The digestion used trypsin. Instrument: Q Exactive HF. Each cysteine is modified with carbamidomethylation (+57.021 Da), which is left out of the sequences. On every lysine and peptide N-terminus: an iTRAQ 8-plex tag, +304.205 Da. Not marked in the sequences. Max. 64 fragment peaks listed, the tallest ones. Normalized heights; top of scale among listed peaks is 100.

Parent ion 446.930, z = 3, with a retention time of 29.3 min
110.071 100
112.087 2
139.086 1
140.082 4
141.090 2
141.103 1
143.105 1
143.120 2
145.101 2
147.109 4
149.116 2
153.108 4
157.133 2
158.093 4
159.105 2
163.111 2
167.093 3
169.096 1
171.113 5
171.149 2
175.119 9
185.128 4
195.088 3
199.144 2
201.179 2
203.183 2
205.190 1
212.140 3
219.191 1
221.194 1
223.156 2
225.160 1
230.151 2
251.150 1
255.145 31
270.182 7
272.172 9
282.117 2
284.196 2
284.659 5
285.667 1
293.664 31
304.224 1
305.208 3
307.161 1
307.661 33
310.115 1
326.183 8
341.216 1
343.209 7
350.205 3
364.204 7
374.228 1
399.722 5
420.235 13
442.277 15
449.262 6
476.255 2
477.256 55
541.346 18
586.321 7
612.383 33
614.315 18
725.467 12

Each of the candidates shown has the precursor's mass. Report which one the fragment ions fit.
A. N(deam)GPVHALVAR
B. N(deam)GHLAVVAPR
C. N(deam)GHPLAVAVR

N(deam)GHLAVVAPR, listed as B. Number of matched b and y ions: 3 for A, 14 for B and 6 for C.

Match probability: 0.99
Peak identities: Imm-H 110.071; Imm-R-NH3 112.087; internal AP-CO 141.103; internal AV-CO 143.120; internal LA-CO 157.133; y1-NH3+ 158.093; internal GH-CO 167.093; internal AP 169.096; internal AV 171.113; internal VV-CO 171.149; y1+ 175.119; internal LA 185.128; internal GH 195.088; internal VV 199.144; internal HL-CO 223.156; internal HL 251.150; y2-NH3+ 255.145; internal AVV 270.182; y2+ 272.172; internal LAV 284.196; b3++ 307.661; y3-NH3+ 326.183; internal AVVA 341.216; y3+ 343.209; b4++ 364.204; b5++ 399.722; b1+ 420.235; y4+ 442.277; b6++ 449.262; b2+ 477.256; y5+ 541.346; a3+ 586.321; y6+ 612.383; b3+ 614.315; y7+ 725.467